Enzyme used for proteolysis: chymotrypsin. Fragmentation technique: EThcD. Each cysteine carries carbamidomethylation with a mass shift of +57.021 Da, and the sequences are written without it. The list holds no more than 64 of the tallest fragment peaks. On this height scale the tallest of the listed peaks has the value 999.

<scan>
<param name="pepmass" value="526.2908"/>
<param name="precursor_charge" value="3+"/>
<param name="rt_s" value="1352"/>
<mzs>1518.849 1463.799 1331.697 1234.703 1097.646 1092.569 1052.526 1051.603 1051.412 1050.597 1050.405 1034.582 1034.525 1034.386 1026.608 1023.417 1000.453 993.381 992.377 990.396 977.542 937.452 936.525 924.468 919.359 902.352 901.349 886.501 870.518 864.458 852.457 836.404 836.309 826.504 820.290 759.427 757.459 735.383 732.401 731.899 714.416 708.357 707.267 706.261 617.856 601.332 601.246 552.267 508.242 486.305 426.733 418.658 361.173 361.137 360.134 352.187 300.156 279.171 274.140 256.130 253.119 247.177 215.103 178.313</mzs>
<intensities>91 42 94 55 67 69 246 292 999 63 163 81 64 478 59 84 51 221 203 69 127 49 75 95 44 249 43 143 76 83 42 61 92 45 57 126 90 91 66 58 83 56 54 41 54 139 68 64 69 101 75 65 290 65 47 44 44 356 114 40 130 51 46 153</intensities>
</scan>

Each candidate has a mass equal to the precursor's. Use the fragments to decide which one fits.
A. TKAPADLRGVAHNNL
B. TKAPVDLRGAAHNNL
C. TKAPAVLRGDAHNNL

Select A (TKAPADLRGVAHNNL).

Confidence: confident, 99%
Fragment annotation: 247.177: c2 | 486.305: c5 | 552.267: z5 | 601.332: c6 | 617.856: c12^2 | 708.357: z7 | 714.416: c7 | 731.899: c14^2 | 732.401: c14^2 13C | 864.458: z8 | 870.518: c8 | 977.542: z9 | 1026.608: c10 | 1092.569: z10 | 1097.646: c11 | 1234.703: c12